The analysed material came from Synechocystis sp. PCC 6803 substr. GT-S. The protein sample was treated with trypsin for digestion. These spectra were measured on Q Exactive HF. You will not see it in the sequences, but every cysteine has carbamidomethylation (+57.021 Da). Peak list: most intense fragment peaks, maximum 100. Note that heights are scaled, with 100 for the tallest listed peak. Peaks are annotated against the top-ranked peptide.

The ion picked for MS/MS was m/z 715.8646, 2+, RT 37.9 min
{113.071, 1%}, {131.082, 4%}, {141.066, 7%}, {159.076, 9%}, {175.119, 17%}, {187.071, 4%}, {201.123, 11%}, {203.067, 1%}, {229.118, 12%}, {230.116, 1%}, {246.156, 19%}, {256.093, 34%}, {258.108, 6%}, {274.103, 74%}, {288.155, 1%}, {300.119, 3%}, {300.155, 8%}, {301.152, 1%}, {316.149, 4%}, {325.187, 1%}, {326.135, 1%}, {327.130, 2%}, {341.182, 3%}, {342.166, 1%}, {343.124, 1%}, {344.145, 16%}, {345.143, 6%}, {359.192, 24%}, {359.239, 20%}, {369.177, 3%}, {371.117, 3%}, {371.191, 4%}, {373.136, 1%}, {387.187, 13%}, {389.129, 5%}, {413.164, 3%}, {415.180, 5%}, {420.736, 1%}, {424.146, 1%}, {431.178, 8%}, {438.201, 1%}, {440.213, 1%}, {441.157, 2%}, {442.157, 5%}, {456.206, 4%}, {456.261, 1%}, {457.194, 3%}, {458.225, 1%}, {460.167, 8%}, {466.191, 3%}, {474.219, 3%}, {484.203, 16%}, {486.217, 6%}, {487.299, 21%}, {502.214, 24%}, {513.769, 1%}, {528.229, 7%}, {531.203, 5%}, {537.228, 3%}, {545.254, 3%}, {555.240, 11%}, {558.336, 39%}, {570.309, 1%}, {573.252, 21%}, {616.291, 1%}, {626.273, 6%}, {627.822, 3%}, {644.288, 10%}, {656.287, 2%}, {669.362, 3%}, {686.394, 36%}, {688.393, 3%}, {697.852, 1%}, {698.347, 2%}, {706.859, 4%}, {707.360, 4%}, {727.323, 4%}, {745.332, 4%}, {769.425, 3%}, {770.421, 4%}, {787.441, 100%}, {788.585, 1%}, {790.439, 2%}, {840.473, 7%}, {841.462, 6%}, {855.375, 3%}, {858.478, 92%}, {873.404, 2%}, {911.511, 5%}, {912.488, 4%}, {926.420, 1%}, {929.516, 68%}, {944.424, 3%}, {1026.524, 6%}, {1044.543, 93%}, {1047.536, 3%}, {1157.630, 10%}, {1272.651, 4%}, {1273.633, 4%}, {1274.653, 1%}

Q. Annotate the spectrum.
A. y1 = 175.119, y2 = 246.156, y3 = 359.239, y4 = 487.299, y5 = 558.336, y6 = 686.394, y7 = 787.441, y8 = 858.478, y9 = 929.516, y10 = 1044.543, y11 = 1157.630, y12 = 1272.651, b2 = 159.076, b3 = 274.103, b4 = 387.187, b5 = 502.214, b6 = 573.252, b7 = 644.288, b8 = 745.332, b10 = 944.424, y6-NH3 = 669.362, y7-H2O = 769.425, y7-NH3 = 770.421, y8-H2O = 840.473, y8-H2O²⁺ = 420.736, y9-H2O = 911.511, y9-NH3 = 912.488, y9-H2O²⁺ = 456.261, y10-H2O = 1026.524, y10-H2O²⁺ = 513.769, y11-H2O²⁺ = 570.309, y12-H2O²⁺ = 627.822, b2-H2O = 141.066, b3-H2O = 256.093, b4-H2O = 369.177, b5-H2O = 484.203, b6-H2O = 555.240, b7-H2O = 626.273, b8-H2O = 727.323, b9-H2O = 855.375, b10-H2O = 926.420, a2 = 131.082, a4 = 359.192, a5 = 474.219, a6 = 545.254, a7 = 616.291, precursor-H2O²⁺ = 706.859, int. DA = 187.071, int. DL-CO = 201.123, int. SD = 203.067, int. DL = 229.118, int. DAA = 258.108, int. LDA = 300.155, int. ATQ = 301.152, int. SDL = 316.149, int. DLD = 344.145, int. LDAA = 371.191, int. DLDA = 415.180, int. SDLD = 431.178, precursor-H2O²⁺ iso1 = 707.360

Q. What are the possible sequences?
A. ASDLDAATQAQLAR - near certain

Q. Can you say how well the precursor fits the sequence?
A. The m/z should be 715.8653 in theory, so the error is -1.0 ppm.